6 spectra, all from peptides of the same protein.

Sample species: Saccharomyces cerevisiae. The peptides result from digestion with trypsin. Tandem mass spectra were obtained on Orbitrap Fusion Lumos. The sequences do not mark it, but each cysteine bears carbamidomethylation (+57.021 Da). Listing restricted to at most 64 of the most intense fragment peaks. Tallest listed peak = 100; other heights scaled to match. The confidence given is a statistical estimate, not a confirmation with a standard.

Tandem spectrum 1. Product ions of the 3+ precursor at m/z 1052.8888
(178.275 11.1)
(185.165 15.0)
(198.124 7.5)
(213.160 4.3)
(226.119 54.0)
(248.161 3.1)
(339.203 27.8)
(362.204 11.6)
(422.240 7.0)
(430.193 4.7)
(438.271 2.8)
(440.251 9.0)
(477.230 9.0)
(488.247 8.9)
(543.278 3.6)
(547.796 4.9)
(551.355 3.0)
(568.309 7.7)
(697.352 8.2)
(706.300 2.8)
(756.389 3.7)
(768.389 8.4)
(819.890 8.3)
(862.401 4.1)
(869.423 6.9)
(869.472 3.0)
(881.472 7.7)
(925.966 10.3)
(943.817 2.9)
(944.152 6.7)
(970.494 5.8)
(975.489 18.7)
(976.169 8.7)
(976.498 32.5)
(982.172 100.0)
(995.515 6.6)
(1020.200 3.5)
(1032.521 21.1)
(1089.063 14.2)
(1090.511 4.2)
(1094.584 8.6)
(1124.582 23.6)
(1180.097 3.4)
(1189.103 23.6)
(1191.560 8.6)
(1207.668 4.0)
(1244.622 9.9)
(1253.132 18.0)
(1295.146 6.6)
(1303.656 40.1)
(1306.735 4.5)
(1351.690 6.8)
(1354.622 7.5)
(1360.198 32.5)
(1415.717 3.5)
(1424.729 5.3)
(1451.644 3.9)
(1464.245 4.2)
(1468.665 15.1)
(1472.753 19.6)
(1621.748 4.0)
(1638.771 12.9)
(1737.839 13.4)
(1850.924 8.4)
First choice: VIPQLTQEAINVIVK[Acetyl]NYTDLRNDDNTK (90%)
Annotated peaks: a2 (185.165); internal-PQ-28 (198.124); b2 (213.160); internal-PQ (226.119); y2 (248.161); internal-IPQ (339.203); y3 (362.204); internal-TQEA (430.193); b4 (438.271); internal-PQLT (440.251); y4 (477.230); y8^2 (488.247); b5 (551.355); internal-PQLTQ (568.309); internal-PQLTQE (697.352); y6 (706.300); y13^2 (819.890); y7 (862.401); y14^2 (869.423); y15^2 (925.966); y8 (975.489); y25^3 (982.172); y17^2 (1032.521); y18^2 (1089.063); y9 (1090.511); y19^2 (1124.582); y20-18^2 (1180.097); y20^2 (1189.103); y10 (1191.560); b11 (1207.668); y21-17^2 (1244.622); y21^2 (1253.132); y22-17^2 (1295.146); y22^2 (1303.656); b12 (1306.735); y23-17^2 (1351.690); y11 (1354.622); y23^2 (1360.198); y24-17^2 (1415.717); y12-17 (1451.644); y25-17^2 (1464.245); y12 (1468.665); y25^2 (1472.753); y13-17 (1621.748); y13 (1638.771); y14 (1737.839); y15 (1850.924)

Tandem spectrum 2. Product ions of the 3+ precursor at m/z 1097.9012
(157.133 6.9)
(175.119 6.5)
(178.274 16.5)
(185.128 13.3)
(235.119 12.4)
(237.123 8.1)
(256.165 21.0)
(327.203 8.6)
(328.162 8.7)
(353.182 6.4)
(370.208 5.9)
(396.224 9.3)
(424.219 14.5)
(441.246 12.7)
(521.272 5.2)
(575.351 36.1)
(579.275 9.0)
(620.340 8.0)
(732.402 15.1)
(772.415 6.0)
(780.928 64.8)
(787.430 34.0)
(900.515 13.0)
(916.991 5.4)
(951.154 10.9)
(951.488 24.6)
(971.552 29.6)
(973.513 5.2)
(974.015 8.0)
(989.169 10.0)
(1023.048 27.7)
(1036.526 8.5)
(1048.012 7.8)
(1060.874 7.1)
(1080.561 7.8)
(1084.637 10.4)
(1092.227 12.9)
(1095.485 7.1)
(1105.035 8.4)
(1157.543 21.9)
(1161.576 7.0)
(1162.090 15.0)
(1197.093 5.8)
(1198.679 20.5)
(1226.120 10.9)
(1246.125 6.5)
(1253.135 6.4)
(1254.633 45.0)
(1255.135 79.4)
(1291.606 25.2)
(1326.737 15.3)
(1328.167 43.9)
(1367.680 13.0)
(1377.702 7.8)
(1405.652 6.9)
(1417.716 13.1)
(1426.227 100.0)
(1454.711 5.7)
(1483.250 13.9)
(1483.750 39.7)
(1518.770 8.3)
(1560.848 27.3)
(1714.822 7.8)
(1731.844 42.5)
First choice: IAAANPVFGQYDVNRDPHQNIALPDSLLSR (98%)
Annotated peaks: a2 (157.133); y1 (175.119); b2 (185.128); internal-PH (235.119); b3 (256.165); b4 (327.203); internal-AAAN (328.162); b5-17 (424.219); b5 (441.246); b6-17 (521.272); y5 (575.351); b7-17 (620.340); y13^2 (732.402); y14-17^2 (772.415); y14^2 (780.928); y7 (787.430); y8 (900.515); y9 (971.552); y17^2 (973.513); y17^2 isotope (974.015); y18^2 (1023.048); y28^3 (1036.526); y19^2 (1080.561); y10 (1084.637); parent-17^3 (1092.227); y20^2 (1162.090); y11 (1198.679); y21^2 (1226.120); y22-17^2 (1246.125); b23^2 (1253.135); y22^2 (1254.633); y22^2 isotope (1255.135); y12 (1326.737); y23^2 (1328.167); y24^2 (1377.702); y25-17^2 (1417.716); y25^2 (1426.227); y26^2 (1483.250); y26^2 isotope (1483.750); y27^2 (1518.770); y14 (1560.848); b16-17 (1714.822); b16 (1731.844)

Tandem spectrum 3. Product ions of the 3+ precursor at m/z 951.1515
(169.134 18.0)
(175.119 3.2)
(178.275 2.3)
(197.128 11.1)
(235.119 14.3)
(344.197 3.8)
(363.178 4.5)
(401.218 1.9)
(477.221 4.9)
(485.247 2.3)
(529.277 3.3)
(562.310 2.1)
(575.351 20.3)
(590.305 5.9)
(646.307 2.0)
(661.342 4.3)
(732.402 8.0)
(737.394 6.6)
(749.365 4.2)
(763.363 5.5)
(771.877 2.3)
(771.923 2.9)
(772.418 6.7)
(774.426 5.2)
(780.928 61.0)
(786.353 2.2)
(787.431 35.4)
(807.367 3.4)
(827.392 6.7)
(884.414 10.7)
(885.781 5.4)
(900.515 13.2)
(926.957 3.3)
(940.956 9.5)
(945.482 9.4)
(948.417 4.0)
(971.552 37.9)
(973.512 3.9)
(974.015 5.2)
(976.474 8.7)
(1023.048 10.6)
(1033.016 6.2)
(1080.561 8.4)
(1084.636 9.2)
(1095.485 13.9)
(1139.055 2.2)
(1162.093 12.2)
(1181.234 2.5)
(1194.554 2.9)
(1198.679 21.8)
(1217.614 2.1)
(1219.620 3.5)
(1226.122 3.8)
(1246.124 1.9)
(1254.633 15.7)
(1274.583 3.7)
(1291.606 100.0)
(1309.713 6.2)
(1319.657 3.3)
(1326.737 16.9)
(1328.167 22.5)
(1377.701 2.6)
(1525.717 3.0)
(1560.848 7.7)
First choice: PVFGQYDVNRDPHQNIALPDSLLSR (99%)
Annotated peaks: a2 (169.134); y1 (175.119); b2 (197.128); internal-PH (235.119); b3 (344.197); internal-PHQ (363.178); b4 (401.218); internal-PHQN (477.221); internal-DVNR (485.247); b5 (529.277); y5 (575.351); internal-PHQNI (590.305); b11^2 (646.307); internal-PHQNIA (661.342); y13^2 (732.402); b13^2 (763.363); y14-18^2 (771.923); y14-17^2 (772.418); y14^2 (780.928); y7 (787.431); b7 (807.367); b14^2 (827.392); b15^2 (884.414); y23^3 (885.781); y8 (900.515); b16^2 (940.956); parent-17^3 (945.482); y9 (971.552); y17^2 (973.512); y17^2 isotope (974.015); b17^2 (976.474); y18^2 (1023.048); b18^2 (1033.016); y19^2 (1080.561); y10 (1084.636); b20^2 (1139.055); y20^2 (1162.093); y11 (1198.679); y21-17^2 (1217.614); y21^2 (1226.122); y22-17^2 (1246.124); y22^2 (1254.633); b11-17 (1274.583); b11 (1291.606); y12-17 (1309.713); y23-17^2 (1319.657); y12 (1326.737); y23^2 (1328.167); y24^2 (1377.701); b13 (1525.717); y14 (1560.848)

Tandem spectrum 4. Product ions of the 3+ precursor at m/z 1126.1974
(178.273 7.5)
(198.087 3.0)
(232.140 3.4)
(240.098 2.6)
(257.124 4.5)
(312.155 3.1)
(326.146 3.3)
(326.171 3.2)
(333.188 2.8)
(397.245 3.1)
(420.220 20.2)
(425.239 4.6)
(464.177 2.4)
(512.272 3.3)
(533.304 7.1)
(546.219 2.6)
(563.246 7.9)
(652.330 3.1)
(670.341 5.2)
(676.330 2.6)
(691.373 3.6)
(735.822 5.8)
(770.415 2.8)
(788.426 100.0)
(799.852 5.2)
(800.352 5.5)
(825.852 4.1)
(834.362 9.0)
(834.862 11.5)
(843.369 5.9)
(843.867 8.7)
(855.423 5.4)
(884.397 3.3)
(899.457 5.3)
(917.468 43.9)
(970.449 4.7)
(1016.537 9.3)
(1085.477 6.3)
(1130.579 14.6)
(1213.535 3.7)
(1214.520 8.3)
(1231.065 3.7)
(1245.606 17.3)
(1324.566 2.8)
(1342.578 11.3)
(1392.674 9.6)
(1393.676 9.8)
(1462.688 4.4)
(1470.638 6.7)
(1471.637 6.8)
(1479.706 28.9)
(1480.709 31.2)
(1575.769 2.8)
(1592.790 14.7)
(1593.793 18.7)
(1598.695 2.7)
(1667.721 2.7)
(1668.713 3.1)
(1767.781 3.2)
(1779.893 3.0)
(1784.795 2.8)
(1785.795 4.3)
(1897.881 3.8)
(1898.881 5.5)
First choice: LPN[Deamidated]VSSAGQDDEQQQSVISFDNVEPGTISTGR (95%)
Annotated peaks: y2 (232.140); internal-QQ (257.124); internal-PN[Deamidated]V (312.155); b3 (326.171); y3 (333.188); a4 (397.245); y4 (420.220); b4 (425.239); internal-SFDN (464.177); b5 (512.272); y5 (533.304); b7-18 (652.330); b7 (670.341); y7 (691.373); y8-18 (770.415); y8 (788.426); b9 (855.423); y9-18 (899.457); y9 (917.468); b10 (970.449); y10 (1016.537); b11 (1085.477); y11 (1130.579); b12 (1214.520); y12 (1245.606); b13-18 (1324.566); b13 (1342.578); y13 (1392.674); y13 isotope (1393.676); y14-17 (1462.688); b14 (1470.638); b14 isotope (1471.637); y14 (1479.706); y14 isotope (1480.709); y15-17 (1575.769); y15 (1592.790); y15 isotope (1593.793); b15 (1598.695); b16-18 (1667.721); b16-17 (1668.713); b17-17 (1767.781); b17 (1784.795); b17 isotope (1785.795); b18 (1897.881); b18 isotope (1898.881)

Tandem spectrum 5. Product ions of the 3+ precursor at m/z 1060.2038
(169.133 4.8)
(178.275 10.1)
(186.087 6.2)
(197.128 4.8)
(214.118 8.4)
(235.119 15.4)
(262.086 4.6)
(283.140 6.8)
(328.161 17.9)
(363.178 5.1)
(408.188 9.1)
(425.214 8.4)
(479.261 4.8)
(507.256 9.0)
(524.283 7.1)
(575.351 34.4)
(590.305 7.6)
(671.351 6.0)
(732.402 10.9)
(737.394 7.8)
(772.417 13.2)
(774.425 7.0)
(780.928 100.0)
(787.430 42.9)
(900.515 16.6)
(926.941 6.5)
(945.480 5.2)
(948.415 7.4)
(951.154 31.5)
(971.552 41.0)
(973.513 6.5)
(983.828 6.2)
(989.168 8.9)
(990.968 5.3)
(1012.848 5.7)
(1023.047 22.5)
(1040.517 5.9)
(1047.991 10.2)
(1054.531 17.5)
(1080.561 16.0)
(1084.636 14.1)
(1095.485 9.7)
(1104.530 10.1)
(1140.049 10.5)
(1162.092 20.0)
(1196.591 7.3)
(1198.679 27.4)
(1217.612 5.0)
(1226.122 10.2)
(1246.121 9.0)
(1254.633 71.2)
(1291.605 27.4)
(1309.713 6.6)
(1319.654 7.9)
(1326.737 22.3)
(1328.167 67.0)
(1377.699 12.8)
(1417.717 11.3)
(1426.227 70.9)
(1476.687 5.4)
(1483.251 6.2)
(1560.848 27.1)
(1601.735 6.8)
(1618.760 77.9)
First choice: AAANPVFGQYDVNRDPHQNIALPDSLLSR (98%)
Annotated peaks: internal-PV-28 (169.133); internal-AN (186.087); internal-PV (197.128); b3 (214.118); internal-PH (235.119); internal-ANP (283.140); b4 (328.161); internal-PHQ (363.178); b5-17 (408.188); b5 (425.214); b6-17 (507.256); b6 (524.283); y5 (575.351); internal-PHQNI (590.305); b7 (671.351); y13^2 (732.402); y14-17^2 (772.417); y14^2 (780.928); y7 (787.430); y8 (900.515); b17^2 (926.941); y9 (971.552); y17^2 (973.513); y26^3 (989.168); b18^2 (990.968); y27^3 (1012.848); y18^2 (1023.047); b19^2 (1047.991); parent-17^3 (1054.531); y19^2 (1080.561); y10 (1084.636); b20^2 (1104.530); b21^2 (1140.049); y20^2 (1162.092); b22^2 (1196.591); y11 (1198.679); y21-17^2 (1217.612); y21^2 (1226.122); y22-17^2 (1246.121); y22^2 (1254.633); y12-17 (1309.713); y23-17^2 (1319.654); y12 (1326.737); y23^2 (1328.167); y24^2 (1377.699); y25-17^2 (1417.717); y25^2 (1426.227); y26^2 (1483.251); y14 (1560.848); b15-17 (1601.735); b15 (1618.760)

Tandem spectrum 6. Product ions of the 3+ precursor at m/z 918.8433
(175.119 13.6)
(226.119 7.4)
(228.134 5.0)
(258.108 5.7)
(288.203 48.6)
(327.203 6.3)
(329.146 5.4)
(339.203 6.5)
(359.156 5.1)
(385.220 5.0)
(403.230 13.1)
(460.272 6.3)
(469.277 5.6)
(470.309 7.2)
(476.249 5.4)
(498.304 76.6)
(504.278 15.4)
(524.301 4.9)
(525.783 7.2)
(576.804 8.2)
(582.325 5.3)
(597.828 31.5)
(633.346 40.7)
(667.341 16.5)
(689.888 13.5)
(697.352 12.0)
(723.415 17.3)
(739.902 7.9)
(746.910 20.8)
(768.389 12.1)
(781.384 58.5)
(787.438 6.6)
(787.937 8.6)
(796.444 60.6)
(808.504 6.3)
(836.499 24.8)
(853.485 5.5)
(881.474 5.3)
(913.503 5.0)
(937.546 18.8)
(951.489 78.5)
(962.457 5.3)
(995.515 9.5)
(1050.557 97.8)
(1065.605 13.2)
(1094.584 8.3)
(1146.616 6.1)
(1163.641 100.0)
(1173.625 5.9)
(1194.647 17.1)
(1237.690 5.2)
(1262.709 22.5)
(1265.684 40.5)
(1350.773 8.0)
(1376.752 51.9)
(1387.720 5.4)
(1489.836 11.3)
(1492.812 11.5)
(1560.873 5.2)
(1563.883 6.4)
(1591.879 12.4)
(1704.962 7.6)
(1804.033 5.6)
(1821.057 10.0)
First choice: ERVIPQLTQEAINVIVK[Acetyl]NYTDLR (90%)
Annotated peaks: y1 (175.119); internal-PQ (226.119); internal-IN (228.134); internal-QE (258.108); y2 (288.203); internal-INV (327.203); internal-QEA (329.146); internal-IPQ (339.203); internal-TQE (359.156); b3 (385.220); y3 (403.230); b8-18^2 (460.272); b8^2 (469.277); a4 (470.309); y7^2 (476.249); b4 (498.304); y4 (504.278); b9-18^2 (524.301); y8^2 (525.783); y9^2 (582.325); b10^2 (597.828); b11^2 (633.346); y5 (667.341); b12^2 (689.888); internal-PQLTQE (697.352); b6 (723.415); b13^2 (746.910); y6 (781.384); b14-18^2 (787.438); b14-17^2 (787.937); b14^2 (796.444); a7 (808.504); b7 (836.499); b8 (937.546); y7 (951.489); y8 (1050.557); b9 (1065.605); y9-17 (1146.616); y9 (1163.641); b10 (1194.647); a11 (1237.690); y10 (1262.709); b11 (1265.684); y11 (1376.752); y12 (1489.836); b13 (1492.812); y13 (1560.873); a14 (1563.883); b14 (1591.879); b15 (1704.962); b16 (1804.033)

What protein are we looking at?
DNA replication licensing factor MCM3 (MCM3, P24279).

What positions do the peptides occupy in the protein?
IAAANPVFGQYDVNRDPHQNIALPDSLLSR (513-542), AAANPVFGQYDVNRDPHQNIALPDSLLSR (514-542), PVFGQYDVNRDPHQNIALPDSLLSR (518-542), ERVIPQLTQEAINVIVKNYTDLR (665-687), VIPQLTQEAINVIVKNYTDLRNDDNTK (667-693), LPNVSSAGQDDEQQQSVISFDNVEPGTISTGR (871-902).

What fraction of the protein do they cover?
Covered residues: 91/971 (9%).